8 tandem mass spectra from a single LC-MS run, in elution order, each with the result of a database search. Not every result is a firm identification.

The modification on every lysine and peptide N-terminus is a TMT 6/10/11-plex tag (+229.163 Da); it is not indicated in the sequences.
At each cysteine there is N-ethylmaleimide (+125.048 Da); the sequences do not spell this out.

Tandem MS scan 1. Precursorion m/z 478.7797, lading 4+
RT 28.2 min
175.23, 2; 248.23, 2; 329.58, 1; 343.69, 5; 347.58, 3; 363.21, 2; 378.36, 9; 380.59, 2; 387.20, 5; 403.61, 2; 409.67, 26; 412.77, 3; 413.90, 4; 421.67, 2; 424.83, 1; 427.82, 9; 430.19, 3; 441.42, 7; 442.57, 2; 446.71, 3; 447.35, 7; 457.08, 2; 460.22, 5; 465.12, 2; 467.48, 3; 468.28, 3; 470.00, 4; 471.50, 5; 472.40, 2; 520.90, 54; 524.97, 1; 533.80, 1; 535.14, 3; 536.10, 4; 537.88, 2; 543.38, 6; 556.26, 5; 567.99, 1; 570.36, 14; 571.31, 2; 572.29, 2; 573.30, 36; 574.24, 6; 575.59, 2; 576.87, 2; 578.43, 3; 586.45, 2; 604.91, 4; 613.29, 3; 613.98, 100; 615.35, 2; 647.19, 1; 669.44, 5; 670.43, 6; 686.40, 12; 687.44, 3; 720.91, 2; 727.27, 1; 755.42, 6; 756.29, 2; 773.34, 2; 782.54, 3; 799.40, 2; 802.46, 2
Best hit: unknown

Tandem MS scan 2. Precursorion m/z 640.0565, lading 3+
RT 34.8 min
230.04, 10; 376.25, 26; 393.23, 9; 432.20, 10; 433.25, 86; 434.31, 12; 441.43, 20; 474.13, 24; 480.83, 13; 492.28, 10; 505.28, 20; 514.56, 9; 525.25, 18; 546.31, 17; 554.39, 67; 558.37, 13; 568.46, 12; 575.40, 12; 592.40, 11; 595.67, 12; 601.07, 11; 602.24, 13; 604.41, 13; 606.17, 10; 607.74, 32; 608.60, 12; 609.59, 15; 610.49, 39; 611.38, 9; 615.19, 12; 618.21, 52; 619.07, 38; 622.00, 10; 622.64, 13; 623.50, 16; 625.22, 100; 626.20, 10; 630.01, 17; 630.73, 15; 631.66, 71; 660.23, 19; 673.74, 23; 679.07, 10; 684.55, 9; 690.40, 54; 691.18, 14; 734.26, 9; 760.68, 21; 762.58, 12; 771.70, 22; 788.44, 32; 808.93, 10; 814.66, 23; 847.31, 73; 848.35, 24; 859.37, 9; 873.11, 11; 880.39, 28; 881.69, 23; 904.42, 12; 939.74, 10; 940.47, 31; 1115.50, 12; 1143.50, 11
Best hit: unknown

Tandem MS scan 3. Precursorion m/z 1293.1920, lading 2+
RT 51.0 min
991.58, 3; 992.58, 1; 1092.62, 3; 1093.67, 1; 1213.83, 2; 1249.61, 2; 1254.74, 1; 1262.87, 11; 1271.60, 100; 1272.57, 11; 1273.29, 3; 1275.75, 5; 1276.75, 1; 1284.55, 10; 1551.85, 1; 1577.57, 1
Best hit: unknown

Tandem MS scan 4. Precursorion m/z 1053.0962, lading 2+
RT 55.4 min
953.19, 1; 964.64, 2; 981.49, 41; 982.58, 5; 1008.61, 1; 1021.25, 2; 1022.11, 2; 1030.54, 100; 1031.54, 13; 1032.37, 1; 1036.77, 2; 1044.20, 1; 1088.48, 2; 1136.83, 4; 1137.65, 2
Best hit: unassigned

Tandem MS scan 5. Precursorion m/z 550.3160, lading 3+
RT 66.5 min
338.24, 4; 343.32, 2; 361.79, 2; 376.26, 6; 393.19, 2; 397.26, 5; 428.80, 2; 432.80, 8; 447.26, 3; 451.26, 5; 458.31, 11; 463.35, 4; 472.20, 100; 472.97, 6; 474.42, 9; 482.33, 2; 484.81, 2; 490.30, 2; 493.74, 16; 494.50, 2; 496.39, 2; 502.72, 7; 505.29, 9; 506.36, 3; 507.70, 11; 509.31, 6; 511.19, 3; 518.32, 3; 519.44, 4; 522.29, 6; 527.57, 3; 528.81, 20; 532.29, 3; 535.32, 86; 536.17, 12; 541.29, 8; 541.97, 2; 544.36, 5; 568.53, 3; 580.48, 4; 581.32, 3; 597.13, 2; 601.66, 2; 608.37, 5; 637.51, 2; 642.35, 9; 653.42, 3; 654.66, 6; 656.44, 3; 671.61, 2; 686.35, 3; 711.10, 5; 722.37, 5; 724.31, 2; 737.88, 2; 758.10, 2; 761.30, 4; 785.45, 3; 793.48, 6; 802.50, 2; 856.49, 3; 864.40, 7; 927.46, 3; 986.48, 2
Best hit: no reliable match

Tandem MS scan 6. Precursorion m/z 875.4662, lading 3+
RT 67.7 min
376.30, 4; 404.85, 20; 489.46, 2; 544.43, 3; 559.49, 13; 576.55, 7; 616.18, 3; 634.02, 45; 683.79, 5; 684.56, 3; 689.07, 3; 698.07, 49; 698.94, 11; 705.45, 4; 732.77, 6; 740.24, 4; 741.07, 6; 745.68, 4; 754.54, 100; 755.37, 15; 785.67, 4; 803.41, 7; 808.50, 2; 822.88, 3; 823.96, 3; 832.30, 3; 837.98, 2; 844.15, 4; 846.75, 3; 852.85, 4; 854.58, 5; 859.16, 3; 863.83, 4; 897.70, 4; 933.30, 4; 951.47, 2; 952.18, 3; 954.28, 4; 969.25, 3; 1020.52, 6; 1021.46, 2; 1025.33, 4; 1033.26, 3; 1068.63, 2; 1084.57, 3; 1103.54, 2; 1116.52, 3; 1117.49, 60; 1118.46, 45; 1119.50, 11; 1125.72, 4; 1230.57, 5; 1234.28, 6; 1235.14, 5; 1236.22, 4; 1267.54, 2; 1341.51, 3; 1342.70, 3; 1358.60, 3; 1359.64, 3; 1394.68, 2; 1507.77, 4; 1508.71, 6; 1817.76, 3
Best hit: no peptide assigned

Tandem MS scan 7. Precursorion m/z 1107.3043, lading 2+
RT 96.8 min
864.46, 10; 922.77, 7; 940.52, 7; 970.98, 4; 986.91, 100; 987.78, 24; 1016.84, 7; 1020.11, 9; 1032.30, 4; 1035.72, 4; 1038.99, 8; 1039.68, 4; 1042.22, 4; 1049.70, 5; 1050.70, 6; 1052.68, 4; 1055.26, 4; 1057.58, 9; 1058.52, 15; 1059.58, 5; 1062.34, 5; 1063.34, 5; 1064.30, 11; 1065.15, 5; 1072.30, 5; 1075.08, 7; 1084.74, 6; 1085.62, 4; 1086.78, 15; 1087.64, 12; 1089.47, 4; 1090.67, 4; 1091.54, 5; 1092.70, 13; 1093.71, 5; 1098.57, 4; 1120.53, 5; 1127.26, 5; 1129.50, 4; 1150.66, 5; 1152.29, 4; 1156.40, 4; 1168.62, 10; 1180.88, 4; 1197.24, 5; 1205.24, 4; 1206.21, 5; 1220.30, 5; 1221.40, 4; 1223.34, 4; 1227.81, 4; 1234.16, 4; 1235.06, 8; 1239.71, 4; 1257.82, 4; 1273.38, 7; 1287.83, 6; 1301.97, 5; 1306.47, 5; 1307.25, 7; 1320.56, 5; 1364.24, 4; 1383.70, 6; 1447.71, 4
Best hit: no confident match

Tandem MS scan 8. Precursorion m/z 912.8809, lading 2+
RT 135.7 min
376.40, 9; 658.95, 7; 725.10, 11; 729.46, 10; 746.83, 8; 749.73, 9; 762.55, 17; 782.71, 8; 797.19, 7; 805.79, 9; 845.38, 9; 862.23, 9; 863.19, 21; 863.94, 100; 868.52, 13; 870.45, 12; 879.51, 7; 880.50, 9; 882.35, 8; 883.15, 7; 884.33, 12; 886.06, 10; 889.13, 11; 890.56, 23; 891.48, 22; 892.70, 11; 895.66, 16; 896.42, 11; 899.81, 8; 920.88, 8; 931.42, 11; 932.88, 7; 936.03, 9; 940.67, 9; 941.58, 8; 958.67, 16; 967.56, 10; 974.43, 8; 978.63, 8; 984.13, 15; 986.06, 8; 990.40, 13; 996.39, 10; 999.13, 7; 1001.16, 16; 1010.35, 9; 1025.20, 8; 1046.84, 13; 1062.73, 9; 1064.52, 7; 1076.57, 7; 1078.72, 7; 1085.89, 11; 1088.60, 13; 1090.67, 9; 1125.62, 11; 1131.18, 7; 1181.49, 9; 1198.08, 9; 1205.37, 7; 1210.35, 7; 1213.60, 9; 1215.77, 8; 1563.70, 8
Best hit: no confident match

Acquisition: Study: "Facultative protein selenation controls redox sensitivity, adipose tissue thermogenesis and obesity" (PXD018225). The sample originates from Mus musculus. Protein digestion was performed with trypsin. Peptides were fragmented with CID and the spectra were recorded on LTQ Orbitrap Velos. Fragment masses are of low resolution, good to about 0.5 m/z.